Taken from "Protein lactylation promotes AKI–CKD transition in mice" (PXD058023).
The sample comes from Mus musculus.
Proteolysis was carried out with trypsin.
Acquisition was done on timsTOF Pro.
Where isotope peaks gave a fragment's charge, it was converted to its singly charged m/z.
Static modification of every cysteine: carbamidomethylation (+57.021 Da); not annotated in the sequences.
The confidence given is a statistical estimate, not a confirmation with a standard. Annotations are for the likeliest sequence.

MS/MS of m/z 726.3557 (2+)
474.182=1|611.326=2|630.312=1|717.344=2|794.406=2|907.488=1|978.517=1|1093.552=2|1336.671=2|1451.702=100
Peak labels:
474.182 b4
611.326 y9 2+
717.344 parent-H2O 2+
794.406 y5
907.488 y6
978.517 y7
1093.552 y8
1336.671 y10
1451.702 parent
Putative IDs: {"DDKDAIEEK[+86.0368]FR": "less likely"}
Observed mass: 1450.697 Da